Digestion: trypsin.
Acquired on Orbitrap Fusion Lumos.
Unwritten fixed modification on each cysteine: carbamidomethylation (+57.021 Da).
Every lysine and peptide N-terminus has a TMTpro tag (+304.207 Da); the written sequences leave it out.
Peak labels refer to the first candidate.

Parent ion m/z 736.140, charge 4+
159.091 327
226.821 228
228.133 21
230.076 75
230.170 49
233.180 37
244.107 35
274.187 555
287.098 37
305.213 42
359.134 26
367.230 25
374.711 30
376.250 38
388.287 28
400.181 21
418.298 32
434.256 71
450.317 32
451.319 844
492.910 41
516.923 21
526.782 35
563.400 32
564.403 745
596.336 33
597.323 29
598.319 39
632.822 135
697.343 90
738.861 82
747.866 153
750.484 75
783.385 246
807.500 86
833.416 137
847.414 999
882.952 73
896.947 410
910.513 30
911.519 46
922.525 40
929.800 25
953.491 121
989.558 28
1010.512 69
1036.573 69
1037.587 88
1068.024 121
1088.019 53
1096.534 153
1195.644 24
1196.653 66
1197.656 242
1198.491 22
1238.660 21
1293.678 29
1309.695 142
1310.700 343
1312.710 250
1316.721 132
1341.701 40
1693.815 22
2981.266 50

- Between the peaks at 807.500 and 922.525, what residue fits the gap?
  The spacing comes out at 115.025. That corresponds to aspartate (D), residue mass 115.027.

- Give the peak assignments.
  451.319 y1 +K | 564.403 y2 +L | 750.484 y3 +W | 807.500 y4 +G | 922.525 y5 +D | 1036.573 y6 +N | 376.250 b1 +A | 596.336 b3 +GY | 526.782 b6^2 +WNR | 632.822 b8^2 +PD | 697.343 b9^2 +E | 747.866 b10^2 +T | 783.385 b11^2 +A | 1693.815 b12 +Q | 847.414 b12^2 | 896.947 b13^2 +V | 953.491 b14^2 +L | 1010.512 b15^2 +N | 1068.024 b16^2 +D | 1096.534 b17^2 +G | 367.230 y3-17^2 | 738.861 b10-18^2 | 1088.019 b17-17^2 | 228.133 QV internal | 230.076 ND internal | 244.107 GW internal | 287.098 NDG internal | 359.134 DGW internal | 400.181 LNDG internal | 159.091 imm. W | 305.213 cleaved tag

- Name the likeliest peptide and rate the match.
  AGYWNRPDETAQVLNDGWLK
Probability: 0.99

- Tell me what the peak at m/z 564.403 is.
  The ion observed at m/z 564.403 is y2. It represents the last 2 residues (LK), charge 1+.

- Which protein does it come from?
  Long-chain-fatty-acid--CoA ligase (fadD, Q6MM42), residues 416 to 435.

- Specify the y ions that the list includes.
  y1, y2, y3, y4, y5 and y6.

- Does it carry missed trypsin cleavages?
  None.